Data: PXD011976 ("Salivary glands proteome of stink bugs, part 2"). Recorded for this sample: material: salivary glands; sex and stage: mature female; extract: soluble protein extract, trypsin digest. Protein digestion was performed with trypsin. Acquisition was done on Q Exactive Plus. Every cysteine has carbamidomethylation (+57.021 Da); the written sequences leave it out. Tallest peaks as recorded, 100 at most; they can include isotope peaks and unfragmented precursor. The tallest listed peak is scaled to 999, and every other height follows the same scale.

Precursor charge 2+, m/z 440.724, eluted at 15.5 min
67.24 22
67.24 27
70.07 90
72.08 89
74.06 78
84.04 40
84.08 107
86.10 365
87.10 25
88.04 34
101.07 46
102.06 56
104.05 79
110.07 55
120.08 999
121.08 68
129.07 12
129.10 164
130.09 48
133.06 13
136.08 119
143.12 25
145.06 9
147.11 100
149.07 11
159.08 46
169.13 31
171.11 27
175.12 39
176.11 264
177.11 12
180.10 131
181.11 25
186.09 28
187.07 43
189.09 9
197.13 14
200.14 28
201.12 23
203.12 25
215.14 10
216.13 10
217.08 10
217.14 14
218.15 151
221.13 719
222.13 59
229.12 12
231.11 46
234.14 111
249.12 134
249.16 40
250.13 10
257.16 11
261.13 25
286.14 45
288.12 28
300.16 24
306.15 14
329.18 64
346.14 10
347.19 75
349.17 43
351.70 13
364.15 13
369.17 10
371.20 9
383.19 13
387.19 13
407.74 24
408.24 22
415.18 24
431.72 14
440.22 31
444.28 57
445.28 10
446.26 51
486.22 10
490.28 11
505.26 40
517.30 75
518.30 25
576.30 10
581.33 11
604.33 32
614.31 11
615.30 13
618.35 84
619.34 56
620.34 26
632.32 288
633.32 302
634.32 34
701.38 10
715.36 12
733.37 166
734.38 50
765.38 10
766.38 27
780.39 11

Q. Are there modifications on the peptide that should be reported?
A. The answer is no.

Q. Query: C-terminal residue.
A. Residue: lysine (K).

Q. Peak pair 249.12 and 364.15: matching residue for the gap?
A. Subtraction gives 115.03, which matches the residue mass of aspartate (D) (115.03).

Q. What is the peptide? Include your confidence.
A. FTDAVEAK (confidence 99%)

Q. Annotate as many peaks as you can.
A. immonium V (72.08), immonium T (74.06), immonium E-H2O (84.04), immonium K-NH3 (84.08), immonium D (88.04), immonium E (102.06), immonium F (120.08), immonium F iso1 (121.08), y1-H2O (129.10), y1-NH3 (130.09), internal AV-CO (143.12), y1 (147.11), internal DA-CO (159.08), internal AV (171.11), internal DA (187.07), internal TD-CO (189.09), y2-H2O (200.14), y2-NH3 (201.12), internal TD (217.08), y2 (218.15), a2 (221.13), a2 iso1 (222.13), internal VE (229.12), b2-H2O (231.11), b2 (249.12), b2 iso1 (250.13), internal DAV (286.14), internal TDA (288.12), internal AVE (300.16), y3-H2O (329.18), b3-H2O (346.14), y3 (347.19), b3 (364.15), internal AVEA (371.20), internal TDAV (387.19), internal DAVE (415.18), precursor-H2O++ (431.72), y4 (446.26), y5 (517.30), y5 iso1 (518.30), y6-H2O (614.31), y6-NH3 (615.30), y6 (632.32), y7-H2O (715.36), y7 (733.37), y7 iso1 (734.38)

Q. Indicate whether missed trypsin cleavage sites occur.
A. The peptide contains none.